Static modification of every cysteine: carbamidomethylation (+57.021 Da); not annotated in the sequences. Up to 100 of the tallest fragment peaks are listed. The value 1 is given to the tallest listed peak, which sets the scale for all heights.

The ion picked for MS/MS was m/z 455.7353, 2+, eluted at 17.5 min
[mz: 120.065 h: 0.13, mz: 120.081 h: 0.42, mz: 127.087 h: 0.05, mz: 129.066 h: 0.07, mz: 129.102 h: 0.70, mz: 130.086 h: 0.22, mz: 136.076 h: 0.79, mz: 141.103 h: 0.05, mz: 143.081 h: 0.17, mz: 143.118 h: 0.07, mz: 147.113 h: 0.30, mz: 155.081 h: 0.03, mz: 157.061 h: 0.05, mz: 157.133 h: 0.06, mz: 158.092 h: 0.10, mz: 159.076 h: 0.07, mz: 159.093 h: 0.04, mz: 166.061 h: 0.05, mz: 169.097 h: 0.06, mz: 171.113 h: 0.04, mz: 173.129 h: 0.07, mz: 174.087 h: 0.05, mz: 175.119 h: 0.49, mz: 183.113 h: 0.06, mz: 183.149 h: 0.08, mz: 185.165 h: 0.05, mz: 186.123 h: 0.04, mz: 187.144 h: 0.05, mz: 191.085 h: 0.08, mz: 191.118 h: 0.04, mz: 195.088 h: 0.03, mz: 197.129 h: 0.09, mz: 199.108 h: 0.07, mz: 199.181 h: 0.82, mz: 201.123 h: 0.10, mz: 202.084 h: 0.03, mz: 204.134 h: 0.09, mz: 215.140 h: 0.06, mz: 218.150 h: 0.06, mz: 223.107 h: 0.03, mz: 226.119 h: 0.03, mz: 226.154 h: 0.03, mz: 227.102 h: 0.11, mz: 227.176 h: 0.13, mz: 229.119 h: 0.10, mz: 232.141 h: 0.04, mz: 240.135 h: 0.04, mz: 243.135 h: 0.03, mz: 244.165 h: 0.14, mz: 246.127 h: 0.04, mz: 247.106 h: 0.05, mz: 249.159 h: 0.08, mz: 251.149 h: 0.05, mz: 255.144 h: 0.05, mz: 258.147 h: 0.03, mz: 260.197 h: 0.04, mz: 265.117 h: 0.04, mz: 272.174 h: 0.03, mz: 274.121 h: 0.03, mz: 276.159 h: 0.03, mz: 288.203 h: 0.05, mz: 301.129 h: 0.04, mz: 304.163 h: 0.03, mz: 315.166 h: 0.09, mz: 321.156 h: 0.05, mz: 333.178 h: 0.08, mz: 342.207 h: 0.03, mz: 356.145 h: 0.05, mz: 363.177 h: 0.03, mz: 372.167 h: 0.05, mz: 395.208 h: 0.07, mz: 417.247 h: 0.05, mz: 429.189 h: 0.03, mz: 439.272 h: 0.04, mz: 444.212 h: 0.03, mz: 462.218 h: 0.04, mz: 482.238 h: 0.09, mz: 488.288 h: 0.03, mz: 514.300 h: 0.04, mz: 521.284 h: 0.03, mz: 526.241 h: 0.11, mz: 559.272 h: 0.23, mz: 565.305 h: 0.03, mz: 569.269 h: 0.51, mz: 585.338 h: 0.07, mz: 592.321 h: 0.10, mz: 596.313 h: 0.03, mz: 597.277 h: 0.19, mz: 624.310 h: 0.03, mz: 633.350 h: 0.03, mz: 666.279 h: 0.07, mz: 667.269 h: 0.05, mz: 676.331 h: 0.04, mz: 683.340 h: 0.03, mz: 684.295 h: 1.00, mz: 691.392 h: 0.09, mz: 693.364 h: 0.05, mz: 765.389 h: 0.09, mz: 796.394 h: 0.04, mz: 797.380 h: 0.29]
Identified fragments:
y1+ +R 175.119
y4+ +GSY 482.238
y5+ +S 569.269
y6+ +D 684.295
y7+ +L 797.380
b2+ +LL 227.176
b3+ +D 342.207
y1-NH3+ 158.092
y2-NH3+ 321.156
y6-H2O+ 666.279
y6-NH3+ 667.269
a2+ 199.181
int. LD-CO 201.123
int. LD 229.119
imm(Y) 136.076
Putative IDs:
* LLDSGSYR 0.98
Mods: none
Molecular formula: C39H63N11O14
Monoisotopic mass: 909.4556 Da
Mass error: +0.5 ppm
Intensity explained: 42%
Cleavages seen: 5 of 7
Precursor neutral mass: 909.456 Da
Residues the ladder does not order: G5-Y7

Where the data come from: enzyme=trypsin. Which instrument and fragmentation? Q Exactive HF and HCD.